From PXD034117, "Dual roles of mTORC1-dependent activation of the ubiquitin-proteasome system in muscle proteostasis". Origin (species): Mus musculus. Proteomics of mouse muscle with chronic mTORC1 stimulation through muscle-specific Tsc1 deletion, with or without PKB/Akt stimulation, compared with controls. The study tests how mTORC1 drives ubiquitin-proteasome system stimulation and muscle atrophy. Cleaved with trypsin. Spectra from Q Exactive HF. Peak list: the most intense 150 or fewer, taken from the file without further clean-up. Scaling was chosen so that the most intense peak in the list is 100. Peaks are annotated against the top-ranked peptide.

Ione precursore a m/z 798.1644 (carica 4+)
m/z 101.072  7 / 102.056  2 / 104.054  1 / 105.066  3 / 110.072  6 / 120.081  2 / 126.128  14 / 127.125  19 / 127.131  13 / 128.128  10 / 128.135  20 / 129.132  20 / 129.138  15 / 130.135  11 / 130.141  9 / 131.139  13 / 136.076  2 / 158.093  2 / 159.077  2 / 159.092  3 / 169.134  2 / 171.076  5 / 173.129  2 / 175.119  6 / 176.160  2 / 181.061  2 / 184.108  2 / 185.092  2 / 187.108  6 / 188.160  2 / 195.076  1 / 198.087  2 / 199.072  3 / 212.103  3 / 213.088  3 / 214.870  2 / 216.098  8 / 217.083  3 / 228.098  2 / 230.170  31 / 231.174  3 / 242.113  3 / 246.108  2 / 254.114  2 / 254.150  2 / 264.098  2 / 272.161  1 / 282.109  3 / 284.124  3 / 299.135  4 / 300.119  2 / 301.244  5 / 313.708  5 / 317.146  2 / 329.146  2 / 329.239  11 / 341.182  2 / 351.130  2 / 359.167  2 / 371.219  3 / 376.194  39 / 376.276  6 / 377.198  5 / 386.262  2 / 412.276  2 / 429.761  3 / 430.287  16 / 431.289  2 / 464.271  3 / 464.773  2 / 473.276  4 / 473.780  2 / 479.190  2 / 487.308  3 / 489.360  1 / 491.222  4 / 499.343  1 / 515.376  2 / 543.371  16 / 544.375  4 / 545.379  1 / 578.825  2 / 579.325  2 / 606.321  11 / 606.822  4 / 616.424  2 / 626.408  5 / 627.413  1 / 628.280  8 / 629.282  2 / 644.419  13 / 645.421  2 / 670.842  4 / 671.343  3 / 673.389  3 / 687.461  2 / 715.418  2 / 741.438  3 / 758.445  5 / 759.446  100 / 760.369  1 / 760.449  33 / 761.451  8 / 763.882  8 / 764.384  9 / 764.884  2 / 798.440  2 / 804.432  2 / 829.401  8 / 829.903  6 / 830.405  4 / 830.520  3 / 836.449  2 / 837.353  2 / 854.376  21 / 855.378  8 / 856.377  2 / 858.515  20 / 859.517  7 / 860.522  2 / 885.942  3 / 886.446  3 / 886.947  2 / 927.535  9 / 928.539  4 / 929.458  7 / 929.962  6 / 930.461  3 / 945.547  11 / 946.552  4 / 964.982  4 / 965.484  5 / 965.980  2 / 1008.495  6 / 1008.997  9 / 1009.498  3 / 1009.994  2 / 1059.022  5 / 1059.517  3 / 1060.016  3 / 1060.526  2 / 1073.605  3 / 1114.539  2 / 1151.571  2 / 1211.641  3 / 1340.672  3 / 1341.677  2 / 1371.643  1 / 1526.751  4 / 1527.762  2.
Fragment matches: y1 +R 175.12, y4 +GGS 376.19, y5 +D 491.22, y6 +H 628.28, y8 +PE 854.38, y9 +K(tmt) 1211.64, y9(2+) 606.32, y10 +E 1340.67, y10(2+) 670.84, y11 +W 1526.75, y11(2+) 763.88, y12(2+) +M 829.40, y13(2+) +L 885.94, y14(2+) +S 929.46, y15(2+) +A 964.98, y16(2+) +S 1008.50, y17(2+) +T 1059.02, b1 +(tmt)-V 329.24, b2 +T 430.29, b3 +L 543.37, b4 +T 644.42, b5 +D 759.45, b6 +V 858.52, b7 +S 945.55, b8 +Q 1073.61, y1-NH3 158.09, y4-NH3 359.17, y8-NH3 837.35, y18-NH3(2+) 1114.54, b2-H2O 412.28, b4-H2O 626.41, b5-H2O 741.44, b7-H2O 927.54, a1 301.24, a3 515.38, a4 616.42, a6 830.52, internal SA 159.08, internal VS 187.11, internal SQ-H2O 198.09, internal TD-H2O 199.07, internal SQ 216.10, internal TD 217.08, internal SAS-H2O 228.10, internal SAS 246.11, internal ASL-H2O 254.15, internal ASL 272.16, internal SQT-H2O 299.14, internal SQT 317.15, internal PEHD 479.19, internal EK(tmt) 487.31, internal WEK(tmt) 673.39, internal MWEK(tmt) 804.43, imm. Q 101.07, imm. E 102.06, imm. M 104.05, imm. H 110.07, imm. W 159.09, intact tag 230.17, reporter 126.13, reporter 127.13, reporter 127.13, reporter 128.13, reporter 128.14, reporter 129.13, reporter 129.14, reporter 130.14, reporter 130.14, reporter 131.14, intact tag M+1 231.17, y4 M+1 377.20, b2 M+1 431.29, b3 M+1 544.38, b3 M+2 545.38, y9(2+) M+1 606.82, b4-H2O M+1 627.41, y6 M+1 629.28, b4 M+1 645.42, y10(2+) M+1 671.34, b5 M+1 760.45, b5 M+2 761.45, y11(2+) M+1 764.38, y11(2+) M+2 764.88, y12(2+) M+1 829.90, y12(2+) M+2 830.41, y8 M+1 855.38, y8 M+2 856.38, b6 M+1 859.52, b6 M+2 860.52, y13(2+) M+1 886.45, y13(2+) M+2 886.95, b7-H2O M+1 928.54, y14(2+) M+1 929.96, y14(2+) M+2 930.46, b7 M+1 946.55, y15(2+) M+1 965.48, y15(2+) M+2 965.98, y16(2+) M+1 1009.00, y16(2+) M+2 1009.50, y16(2+) M+3 1009.99, y17(2+) M+1 1059.52, y17(2+) M+2 1060.02, y17(2+) M+3 1060.53, y10 M+1 1341.68, y11 M+1 1527.76
Proposed peptide: (tmt)-VTLTDVSQTSASLMWEK(tmt)PEHDGGSR [confident, 99%]
PTMs: a TMT 6/10/11-plex tag on the N-terminus and a TMT 6/10/11-plex tag on K17
Backbone bonds with an ion: 21 of 24
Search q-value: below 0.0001
Protein: Titin (Ttn, A2ASS6)
Protein positions: 26008-26032
Taxon: Mus musculus
Neutral mass: 3188.628 Da